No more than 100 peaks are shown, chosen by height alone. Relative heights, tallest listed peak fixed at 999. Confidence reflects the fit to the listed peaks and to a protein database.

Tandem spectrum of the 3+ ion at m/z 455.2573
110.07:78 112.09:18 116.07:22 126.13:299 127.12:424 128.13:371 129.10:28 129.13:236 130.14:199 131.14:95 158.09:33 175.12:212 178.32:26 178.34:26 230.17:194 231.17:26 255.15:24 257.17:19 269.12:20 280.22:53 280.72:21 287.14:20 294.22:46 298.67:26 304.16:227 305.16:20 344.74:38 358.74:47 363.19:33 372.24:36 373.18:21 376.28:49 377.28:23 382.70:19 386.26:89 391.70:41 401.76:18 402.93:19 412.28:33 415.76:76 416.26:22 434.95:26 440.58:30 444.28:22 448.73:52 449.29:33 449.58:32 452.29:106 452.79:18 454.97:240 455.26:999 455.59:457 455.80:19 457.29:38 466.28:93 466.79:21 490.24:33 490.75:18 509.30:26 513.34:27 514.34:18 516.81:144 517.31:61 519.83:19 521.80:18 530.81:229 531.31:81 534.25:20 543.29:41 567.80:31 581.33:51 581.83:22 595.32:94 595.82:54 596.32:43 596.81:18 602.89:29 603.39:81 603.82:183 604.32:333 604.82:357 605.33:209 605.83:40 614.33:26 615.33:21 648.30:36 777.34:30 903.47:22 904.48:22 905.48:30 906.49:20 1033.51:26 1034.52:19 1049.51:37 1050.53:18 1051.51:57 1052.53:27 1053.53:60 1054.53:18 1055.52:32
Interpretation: [TMT6plex]-K[TMT6plex]ENTEER
Confidence in the match: 99%
Modifications: a TMT 6/10/11-plex tag on the N-terminus and a TMT 6/10/11-plex tag on K1; Calculated mass: 1362.7509 Da; Mass error: -0.6 ppm; Cleavages seen: 6 of 6
Matched peaks: 112.09 -> imm. R-NH3, 126.13 -> reporter ion, 127.12 -> reporter ion, 128.13 -> reporter ion, 129.13 -> reporter ion, 130.14 -> reporter ion, 131.14 -> reporter ion, 158.09 -> y1-NH3, 175.12 -> y1, 230.17 -> cleaved tag, 231.17 -> cleaved tag 13C, 287.14 -> y2-NH3, 294.22 -> b1^2+, 304.16 -> y2, 305.16 -> y2 13C, 358.74 -> b2^2+, 415.76 -> b3^2+, 416.26 -> b3^2+ 13C, 449.58 -> precursor-NH3^3+, 455.26 -> precursor^3+, 455.59 -> precursor^3+ 13C, 466.28 -> b4^2+, 466.79 -> b4^2+ 13C, 521.80 -> b5-H2O^2+, 530.81 -> b5^2+, 531.31 -> b5^2+ 13C, 534.25 -> y4, 595.32 -> b6^2+, 595.82 -> b6^2+ 13C, 648.30 -> y5, 777.34 -> y6

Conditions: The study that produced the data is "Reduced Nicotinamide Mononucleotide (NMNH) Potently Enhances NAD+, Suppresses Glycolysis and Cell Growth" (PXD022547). The sample under study is from Homo sapiens. Sample details: material: cultured cells. Protease used: trypsin. How were the spectra acquired? On Orbitrap Fusion Lumos, using HCD.